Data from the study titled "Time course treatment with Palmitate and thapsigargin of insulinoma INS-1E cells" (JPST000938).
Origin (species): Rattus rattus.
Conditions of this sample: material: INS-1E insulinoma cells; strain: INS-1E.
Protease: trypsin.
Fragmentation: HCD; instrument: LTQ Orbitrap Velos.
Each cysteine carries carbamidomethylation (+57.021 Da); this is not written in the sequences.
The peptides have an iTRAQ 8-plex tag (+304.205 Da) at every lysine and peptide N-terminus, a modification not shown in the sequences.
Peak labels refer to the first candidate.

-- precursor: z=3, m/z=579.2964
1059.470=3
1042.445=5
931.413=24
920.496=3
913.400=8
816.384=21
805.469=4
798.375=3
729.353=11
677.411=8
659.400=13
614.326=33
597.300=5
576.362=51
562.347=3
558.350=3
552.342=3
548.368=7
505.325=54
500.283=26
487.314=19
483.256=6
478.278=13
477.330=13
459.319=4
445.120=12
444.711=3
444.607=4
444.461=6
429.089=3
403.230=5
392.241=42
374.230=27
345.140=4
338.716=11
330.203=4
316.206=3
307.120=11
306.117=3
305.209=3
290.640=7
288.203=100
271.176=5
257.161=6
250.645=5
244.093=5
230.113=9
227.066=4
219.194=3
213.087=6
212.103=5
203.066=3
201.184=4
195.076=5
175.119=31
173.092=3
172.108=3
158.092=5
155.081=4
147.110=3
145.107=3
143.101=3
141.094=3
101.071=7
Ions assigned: y1 +R 175.119; y2 +L 288.203; y3 +D 403.230; y4 +P 500.283; y4++ 250.645; y5 +N 614.326; y6 +D 729.353; y7 +S 816.384; y8 +D 931.413; y9 +Q 1059.470; b1 +S 392.241; b2 +L 505.325; b3 +A 576.362; b4 +T 677.411; b5 +Q 805.469; b6 +D 920.496; y1-NH3 158.092; y2-NH3 271.176; y4-NH3 483.256; y5-NH3 597.300; y7-H2O 798.375; y8-H2O 913.400; y9-NH3 1042.445; b2-H2O 487.314; b3-H2O 558.350; b4-H2O 659.400; a2 477.330; a3 548.368; int. AT-H2O 155.081; int. AT 173.092; int. DS 203.066; int. NP 212.103; int. PD 213.087; int. TQ 230.113; int. QD 244.093; int. TQD 345.140; imm Q 101.071; tag ion 305.209
Proposed peptides:
#1 SLATQDSDNPDLR [99%]
Modified residues: only the fixed ones
Formula: C64[13C]7H118N21[15N]O28
Monoisotopic mass: 1734.8691 Da
Matched intensity: 79%
Measured neutral mass: 1734.867 Da
Peptide ends: one end was not made by the enzyme